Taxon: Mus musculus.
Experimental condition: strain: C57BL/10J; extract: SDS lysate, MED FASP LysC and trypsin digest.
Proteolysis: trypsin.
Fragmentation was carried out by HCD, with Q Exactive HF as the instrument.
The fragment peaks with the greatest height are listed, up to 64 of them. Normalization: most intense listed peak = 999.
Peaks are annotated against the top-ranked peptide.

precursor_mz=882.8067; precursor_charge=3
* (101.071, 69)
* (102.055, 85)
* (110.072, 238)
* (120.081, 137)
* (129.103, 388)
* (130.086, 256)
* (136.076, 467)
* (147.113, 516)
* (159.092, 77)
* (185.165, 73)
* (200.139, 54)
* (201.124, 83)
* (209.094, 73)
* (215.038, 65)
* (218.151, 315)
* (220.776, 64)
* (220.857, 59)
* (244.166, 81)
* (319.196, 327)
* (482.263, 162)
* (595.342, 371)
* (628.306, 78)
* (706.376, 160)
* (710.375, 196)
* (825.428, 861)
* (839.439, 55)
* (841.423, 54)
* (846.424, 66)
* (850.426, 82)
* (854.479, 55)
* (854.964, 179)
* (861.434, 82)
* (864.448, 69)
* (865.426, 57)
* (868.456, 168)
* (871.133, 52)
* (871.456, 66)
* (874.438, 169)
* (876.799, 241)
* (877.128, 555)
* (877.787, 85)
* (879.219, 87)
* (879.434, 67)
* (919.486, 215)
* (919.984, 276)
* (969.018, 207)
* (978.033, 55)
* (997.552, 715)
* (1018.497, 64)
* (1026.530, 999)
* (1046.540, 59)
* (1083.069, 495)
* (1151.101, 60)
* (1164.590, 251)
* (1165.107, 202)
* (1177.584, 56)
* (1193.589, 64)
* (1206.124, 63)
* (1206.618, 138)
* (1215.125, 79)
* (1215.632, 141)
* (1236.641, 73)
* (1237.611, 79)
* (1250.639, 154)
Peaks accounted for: 102.055 [imm E], 129.103 [y1-18], 130.086 [y1-17], 136.076 [imm Y], 147.113 [y1], 159.092 [imm W], 200.139 [y2-18], 201.124 [y2-17], 218.151 [y2], 319.196 [y3], 482.263 [y4], 595.342 [y5], 706.376 [b12^2], 710.375 [y6], 825.428 [y15^2], 854.964 [b15^2], 874.438 [y16-17^2], 876.799 [precursor-18^3], 877.128 [precursor-17^3], 919.486 [b16^2], 919.984 [b16^2 M+1], 969.018 [b17^2], 997.552 [b8], 1026.530 [b18^2], 1083.069 [b19^2], 1164.590 [b20^2], 1165.107 [y21-18^2], 1206.124 [b21-18^2], 1206.618 [b21-17^2], 1215.125 [b21^2], 1215.632 [b21^2 M+1], 1250.639 [b22^2]
Peptide: IWAREILDSRGNPTVEVDLYTAK
Confidence in the match: 0.90
PTMs: none; Chemical formula: C118H188N32O37; Theoretical neutral mass: 2645.3813 Da; Precursor mass error: +6.4 ppm; Intensity explained: 79%; Bonds covered: 10 of 22; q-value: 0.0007